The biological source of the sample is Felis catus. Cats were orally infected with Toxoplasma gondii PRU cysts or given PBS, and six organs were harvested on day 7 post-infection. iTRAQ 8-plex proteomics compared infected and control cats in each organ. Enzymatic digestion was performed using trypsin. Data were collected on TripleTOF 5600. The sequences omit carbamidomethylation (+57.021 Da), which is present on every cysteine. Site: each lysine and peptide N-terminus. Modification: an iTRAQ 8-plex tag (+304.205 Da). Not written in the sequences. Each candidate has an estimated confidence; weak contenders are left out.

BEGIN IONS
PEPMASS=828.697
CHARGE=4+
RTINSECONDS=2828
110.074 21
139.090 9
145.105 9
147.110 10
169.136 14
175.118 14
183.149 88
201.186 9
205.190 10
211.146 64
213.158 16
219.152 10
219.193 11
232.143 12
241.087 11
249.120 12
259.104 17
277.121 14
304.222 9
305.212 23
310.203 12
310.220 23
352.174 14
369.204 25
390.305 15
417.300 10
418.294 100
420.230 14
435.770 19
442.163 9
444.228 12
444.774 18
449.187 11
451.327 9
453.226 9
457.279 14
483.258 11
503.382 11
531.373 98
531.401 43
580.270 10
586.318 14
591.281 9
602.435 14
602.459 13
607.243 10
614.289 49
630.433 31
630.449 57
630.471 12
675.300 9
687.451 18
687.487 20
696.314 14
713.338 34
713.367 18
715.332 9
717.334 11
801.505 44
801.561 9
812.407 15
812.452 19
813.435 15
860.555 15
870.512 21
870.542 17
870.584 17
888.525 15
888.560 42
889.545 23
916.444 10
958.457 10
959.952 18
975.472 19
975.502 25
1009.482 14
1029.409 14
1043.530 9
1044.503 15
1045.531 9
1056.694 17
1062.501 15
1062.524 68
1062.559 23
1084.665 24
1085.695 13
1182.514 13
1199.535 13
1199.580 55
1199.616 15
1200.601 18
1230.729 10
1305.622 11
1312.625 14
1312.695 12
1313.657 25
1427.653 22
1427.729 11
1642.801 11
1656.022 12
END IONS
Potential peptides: {"ILVGNSPVPIVFENTDLHSYVVMNHGR": 0.99}
Calculated mass: 3310.7439 Da
Matched intensity: 54%
Bonds covered: 19 of 26
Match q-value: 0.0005
Protein: Nidogen 1 (NID1, A0ABI7YTU5)
Species: Felis catus
Marked peaks: 175.118 y1, 232.143 y2, 369.204 y3, 614.289 y5, 713.338 y6, 812.407 y7, 975.472 y8, 1062.524 y9, 1199.580 y10, 1642.801 y14, 591.281 y15^3, 959.952 y16^2, 1009.482 y17^2, 418.294 b1, 531.373 b2, 630.449 b3, 801.505 b5, 888.560 b6, 1084.665 b8, 352.174 y3-17, 696.314 y6-17, 958.457 y8-17, 1044.503 y9-18, 870.542 b6-18, 390.305 a1, 503.382 a2, 602.459 a3, 860.555 a6, 183.149 internal PI-28, 211.146 internal PI, 213.158 internal LV, 259.104 internal GNS, 444.228 internal VVMN, 457.279 internal PIVF, 110.074 immonium H, 305.212 intact tag